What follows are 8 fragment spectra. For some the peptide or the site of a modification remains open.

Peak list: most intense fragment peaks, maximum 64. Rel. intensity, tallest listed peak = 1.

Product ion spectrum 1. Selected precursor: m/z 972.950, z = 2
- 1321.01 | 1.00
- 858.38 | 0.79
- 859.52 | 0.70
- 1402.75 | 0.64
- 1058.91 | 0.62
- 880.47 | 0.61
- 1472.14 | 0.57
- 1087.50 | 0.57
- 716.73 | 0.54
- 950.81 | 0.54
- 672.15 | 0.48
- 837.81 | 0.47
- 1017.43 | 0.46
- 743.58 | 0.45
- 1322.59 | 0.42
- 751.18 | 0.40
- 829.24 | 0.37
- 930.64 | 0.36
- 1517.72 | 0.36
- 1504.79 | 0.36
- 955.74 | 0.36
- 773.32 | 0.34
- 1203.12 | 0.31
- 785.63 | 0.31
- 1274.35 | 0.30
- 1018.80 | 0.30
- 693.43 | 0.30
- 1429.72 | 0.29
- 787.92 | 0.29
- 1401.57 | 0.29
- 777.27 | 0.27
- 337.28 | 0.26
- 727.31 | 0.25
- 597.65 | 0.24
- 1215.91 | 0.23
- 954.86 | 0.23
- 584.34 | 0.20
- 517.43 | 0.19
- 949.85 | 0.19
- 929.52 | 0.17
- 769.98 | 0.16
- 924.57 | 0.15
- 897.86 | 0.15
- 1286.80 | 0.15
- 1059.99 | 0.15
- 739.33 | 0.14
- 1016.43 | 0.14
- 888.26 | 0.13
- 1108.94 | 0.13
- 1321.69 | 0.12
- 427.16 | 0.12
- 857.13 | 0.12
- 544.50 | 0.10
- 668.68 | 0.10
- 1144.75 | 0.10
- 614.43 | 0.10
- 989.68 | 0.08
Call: unassigned

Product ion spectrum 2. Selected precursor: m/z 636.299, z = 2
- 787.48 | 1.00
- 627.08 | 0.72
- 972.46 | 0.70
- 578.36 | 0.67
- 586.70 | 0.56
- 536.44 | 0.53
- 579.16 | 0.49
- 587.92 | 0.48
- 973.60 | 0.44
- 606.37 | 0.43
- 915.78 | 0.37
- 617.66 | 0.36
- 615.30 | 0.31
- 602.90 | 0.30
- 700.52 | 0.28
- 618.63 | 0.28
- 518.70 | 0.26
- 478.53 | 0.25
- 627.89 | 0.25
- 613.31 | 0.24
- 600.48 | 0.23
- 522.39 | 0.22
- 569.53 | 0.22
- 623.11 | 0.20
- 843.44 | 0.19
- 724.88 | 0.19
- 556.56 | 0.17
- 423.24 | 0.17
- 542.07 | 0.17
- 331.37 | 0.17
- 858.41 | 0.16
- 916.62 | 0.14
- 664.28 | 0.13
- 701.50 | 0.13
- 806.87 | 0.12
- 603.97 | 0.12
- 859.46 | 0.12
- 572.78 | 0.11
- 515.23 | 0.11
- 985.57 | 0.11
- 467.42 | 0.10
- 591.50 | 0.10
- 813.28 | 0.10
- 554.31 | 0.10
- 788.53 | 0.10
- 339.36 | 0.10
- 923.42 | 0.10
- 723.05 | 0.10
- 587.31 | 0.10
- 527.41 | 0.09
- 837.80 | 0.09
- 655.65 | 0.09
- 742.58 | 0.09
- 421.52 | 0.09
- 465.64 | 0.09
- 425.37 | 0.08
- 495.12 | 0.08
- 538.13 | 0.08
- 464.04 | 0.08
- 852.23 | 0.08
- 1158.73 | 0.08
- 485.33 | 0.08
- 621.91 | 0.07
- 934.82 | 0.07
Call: LSVGGASSTT[+79.9663]PSK (60%) or LSVGGASST[+79.9663]TPSK (25%) or LSVGGASS[+79.9663]TTPSK (10%)
Too few site-determining ions to place the modification firmly.
Assignments, taking the likeliest candidate: {"331.37": "y3", "613.31": "y5", "700.52": "y6", "787.48": "y7", "858.41": "y8", "915.78": "y9", "972.46": "y10", "536.44": "y11 2+", "1158.73": "y12", "485.33": "b6", "339.36": "b4-H2O", "467.42": "b6-H2O", "742.58": "b9-H2O", "843.44": "b10-H3PO4", "923.42": "b10-H2O", "627.08": "precursor-H2O 2+", "701.50": "y6 iso1", "788.53": "y7 iso1", "916.62": "y9 iso1"}

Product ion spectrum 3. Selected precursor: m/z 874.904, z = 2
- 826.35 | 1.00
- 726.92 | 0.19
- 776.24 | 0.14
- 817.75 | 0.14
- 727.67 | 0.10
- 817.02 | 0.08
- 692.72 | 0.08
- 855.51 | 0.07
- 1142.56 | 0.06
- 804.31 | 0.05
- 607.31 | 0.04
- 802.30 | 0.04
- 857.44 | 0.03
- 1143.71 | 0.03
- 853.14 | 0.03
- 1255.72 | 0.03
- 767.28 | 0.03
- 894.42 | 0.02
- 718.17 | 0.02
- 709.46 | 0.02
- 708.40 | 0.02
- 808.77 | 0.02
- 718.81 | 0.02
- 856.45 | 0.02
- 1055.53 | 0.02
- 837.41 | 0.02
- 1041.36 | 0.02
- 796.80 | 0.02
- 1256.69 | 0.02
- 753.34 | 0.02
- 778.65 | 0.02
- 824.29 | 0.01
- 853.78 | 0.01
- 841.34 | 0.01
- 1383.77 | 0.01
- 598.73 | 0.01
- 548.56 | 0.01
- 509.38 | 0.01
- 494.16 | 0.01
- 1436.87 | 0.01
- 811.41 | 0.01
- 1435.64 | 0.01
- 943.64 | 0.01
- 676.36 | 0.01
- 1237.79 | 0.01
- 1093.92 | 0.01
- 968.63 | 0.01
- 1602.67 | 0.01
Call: TPS[+79.9663]KISSIFC[+57.0215]GTQDK (90%) or T[+79.9663]PSKISSIFC[+57.0215]GTQDK (5%)
Too few site-determining ions to place the modification firmly.
Mods: phosphorylation on S3 and carbamidomethylation on C10; Theoretical neutral mass: 1747.7852 Da; Explained intensity: 67%; Order taken from the database: T1-P2, S7-I8, C10-K15
Assignments, taking the likeliest candidate: {"708.40": "y6", "855.51": "y7", "1055.53": "y9", "1142.56": "y10", "1255.72": "y11", "692.72": "y12 2+", "776.24": "y13 2+", "607.31": "b5", "894.42": "b8", "726.92": "y13-H3PO4 2+", "509.38": "b5-H3PO4", "943.64": "b9-H3PO4", "826.35": "precursor-H3PO4 2+", "856.45": "y7 iso1", "1143.71": "y10 iso1", "1256.69": "y11 iso1"}

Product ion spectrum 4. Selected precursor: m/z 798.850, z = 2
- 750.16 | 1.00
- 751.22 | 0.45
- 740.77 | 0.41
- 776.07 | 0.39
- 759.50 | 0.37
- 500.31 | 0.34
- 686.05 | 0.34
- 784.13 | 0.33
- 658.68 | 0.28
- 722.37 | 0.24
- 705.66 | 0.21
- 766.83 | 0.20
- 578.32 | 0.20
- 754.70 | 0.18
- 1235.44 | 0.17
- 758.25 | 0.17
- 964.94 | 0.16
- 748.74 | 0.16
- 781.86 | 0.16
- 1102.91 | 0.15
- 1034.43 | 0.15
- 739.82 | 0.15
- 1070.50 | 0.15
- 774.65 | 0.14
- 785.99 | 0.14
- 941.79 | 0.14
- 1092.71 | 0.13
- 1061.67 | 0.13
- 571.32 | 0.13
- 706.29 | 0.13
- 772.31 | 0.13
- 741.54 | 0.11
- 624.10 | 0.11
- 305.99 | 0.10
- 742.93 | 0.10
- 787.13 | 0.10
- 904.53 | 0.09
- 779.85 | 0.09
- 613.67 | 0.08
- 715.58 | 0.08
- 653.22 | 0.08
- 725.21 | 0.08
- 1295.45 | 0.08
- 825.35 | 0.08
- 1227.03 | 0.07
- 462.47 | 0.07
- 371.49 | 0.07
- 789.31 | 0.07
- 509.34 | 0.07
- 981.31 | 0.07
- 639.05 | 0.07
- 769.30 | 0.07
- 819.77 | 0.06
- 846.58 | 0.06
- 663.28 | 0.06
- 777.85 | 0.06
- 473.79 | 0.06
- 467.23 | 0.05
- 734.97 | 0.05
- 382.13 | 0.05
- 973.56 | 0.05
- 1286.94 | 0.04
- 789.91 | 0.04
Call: S[+79.9663]PPSSASGSTSAEPVR (80%) or SPPSSAS[+79.9663]GSTSAEPVR (10%)
Too few site-determining ions to place the modification firmly.
Assignments, taking the likeliest candidate: {"371.49": "y3", "500.31": "y4", "571.32": "y5", "759.50": "y7", "846.58": "y8", "1061.67": "y11", "1235.44": "y13", "715.58": "y15 2+", "973.56": "y10-NH3", "509.34": "b6-H3PO4", "653.22": "b8-H3PO4", "1295.45": "a14", "750.16": "precursor-H3PO4 2+", "789.91": "precursor-H2O 2+"}

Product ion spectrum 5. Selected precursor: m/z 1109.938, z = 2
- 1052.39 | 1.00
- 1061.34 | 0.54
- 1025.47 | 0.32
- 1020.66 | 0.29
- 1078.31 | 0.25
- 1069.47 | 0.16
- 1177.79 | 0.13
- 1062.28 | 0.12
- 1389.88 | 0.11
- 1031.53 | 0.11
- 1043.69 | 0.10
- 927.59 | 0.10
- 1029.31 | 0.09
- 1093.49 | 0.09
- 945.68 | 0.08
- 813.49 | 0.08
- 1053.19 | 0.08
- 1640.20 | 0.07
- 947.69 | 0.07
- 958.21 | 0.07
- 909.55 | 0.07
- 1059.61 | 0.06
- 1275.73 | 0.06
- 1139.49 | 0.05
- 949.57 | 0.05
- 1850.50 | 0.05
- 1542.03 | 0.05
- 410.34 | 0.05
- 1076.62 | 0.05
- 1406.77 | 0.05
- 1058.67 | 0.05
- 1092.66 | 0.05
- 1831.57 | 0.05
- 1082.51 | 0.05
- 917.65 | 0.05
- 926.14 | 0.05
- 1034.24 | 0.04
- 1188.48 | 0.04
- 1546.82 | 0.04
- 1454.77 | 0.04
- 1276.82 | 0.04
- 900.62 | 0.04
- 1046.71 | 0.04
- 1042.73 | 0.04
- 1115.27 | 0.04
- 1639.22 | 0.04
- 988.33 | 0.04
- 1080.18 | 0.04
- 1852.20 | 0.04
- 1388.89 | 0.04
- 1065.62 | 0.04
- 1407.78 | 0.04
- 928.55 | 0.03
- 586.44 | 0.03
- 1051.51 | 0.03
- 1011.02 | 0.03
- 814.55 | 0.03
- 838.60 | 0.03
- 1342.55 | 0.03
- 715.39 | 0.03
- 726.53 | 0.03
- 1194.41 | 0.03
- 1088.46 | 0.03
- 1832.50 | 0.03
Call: [+42.0106]-M[+15.9949]DKFSYNSYPDSAESS[+79.9663]PR (70%) or [+42.0106]-M[+15.9949]DKFSYNSYPDSAES[+79.9663]SPR (20%) or [+42.0106]-M[+15.9949]DKFSYNSYPDS[+79.9663]AESSPR (10%)
Too few site-determining ions to place the modification firmly.
Assignments, taking the likeliest candidate: {"726.53": "y6", "1025.47": "y9", "1188.48": "y10", "1275.73": "y11", "1389.88": "y12", "958.21": "y16 2+", "1031.53": "b8", "1406.77": "b11", "715.39": "y7-H3PO4", "1177.79": "y11-H3PO4", "1454.77": "y13-H3PO4", "1546.82": "b13-H2O", "927.59": "y9-H3PO4 or b7-NH3", "1061.34": "precursor-H3PO4 2+", "1276.82": "y11 iso1", "1407.78": "b11 iso1"}

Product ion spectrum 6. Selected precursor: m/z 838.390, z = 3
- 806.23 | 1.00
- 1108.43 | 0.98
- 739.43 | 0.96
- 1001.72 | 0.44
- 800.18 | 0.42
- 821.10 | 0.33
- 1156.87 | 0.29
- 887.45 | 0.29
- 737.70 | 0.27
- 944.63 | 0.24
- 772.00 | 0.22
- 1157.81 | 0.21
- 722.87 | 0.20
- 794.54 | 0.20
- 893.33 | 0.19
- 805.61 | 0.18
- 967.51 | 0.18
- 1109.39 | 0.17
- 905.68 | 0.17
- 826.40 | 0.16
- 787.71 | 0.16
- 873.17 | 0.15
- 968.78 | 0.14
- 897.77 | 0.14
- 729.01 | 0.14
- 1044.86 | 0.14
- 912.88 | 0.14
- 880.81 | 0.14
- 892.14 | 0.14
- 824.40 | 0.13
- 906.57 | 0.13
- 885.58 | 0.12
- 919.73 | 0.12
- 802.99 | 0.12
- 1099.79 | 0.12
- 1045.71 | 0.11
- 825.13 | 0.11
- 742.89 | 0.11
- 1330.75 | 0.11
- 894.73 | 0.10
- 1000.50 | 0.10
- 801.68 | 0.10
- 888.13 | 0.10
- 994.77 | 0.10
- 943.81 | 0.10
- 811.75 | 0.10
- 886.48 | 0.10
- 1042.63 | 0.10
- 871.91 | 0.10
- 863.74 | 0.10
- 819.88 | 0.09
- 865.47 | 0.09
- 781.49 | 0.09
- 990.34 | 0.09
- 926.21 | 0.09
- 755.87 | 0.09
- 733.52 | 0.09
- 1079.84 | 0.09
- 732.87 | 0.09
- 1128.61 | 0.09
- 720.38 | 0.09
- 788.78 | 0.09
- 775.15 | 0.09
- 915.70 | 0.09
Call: TVGS[+79.9663]SNNISVQ[+0.9840]SSPSHGYTPTIAK (70%) or TVGS[+79.9663]SNN[+0.9840]ISVQSSPSHGYTPTIAK (10%)
Too few site-determining ions to place the modification firmly.
Assignments, taking the likeliest candidate: {"787.71": "y15 2+", "887.45": "y17 2+", "944.63": "y18 2+", "1001.72": "y19 2+", "1128.61": "y21 2+", "1108.43": "y22-H3PO4 2+", "806.23": "precursor-H3PO4 3+"}

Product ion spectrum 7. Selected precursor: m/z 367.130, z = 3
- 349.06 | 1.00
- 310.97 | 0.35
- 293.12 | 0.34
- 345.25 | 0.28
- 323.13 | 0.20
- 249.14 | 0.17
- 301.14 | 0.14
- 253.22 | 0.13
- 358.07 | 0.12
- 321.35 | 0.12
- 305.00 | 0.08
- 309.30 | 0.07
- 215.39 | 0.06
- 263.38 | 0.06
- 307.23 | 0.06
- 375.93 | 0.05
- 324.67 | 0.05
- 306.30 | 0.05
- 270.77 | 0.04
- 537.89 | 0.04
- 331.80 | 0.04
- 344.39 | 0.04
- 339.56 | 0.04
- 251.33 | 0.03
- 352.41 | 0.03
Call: unassigned

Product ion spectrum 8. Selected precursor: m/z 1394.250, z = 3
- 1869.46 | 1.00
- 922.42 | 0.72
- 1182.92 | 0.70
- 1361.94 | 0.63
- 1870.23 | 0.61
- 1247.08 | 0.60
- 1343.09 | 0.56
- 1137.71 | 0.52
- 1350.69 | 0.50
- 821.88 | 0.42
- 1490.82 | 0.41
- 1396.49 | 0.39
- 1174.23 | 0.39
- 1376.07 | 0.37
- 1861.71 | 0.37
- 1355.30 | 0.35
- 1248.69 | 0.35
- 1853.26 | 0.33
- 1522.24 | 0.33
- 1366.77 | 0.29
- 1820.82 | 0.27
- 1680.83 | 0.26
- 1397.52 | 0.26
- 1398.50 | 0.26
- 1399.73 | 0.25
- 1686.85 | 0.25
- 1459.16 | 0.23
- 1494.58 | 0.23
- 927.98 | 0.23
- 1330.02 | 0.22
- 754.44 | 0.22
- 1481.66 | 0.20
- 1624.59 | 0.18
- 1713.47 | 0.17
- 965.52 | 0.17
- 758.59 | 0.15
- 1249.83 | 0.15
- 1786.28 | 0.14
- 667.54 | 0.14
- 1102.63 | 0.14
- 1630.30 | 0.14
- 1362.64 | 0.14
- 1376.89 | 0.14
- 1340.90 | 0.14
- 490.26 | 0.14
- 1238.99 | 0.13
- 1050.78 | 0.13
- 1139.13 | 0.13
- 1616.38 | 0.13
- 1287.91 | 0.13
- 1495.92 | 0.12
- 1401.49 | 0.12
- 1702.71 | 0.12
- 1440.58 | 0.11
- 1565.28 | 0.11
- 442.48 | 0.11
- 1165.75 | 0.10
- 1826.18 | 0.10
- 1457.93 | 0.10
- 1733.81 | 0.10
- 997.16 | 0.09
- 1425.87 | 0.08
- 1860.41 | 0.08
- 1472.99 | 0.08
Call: no reliable match

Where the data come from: Species sampled: Arabidopsis thaliana. Tandem mass spectra were obtained on LTQ Orbitrap. Low-resolution MS/MS; allow 0.5 m/z on fragment masses.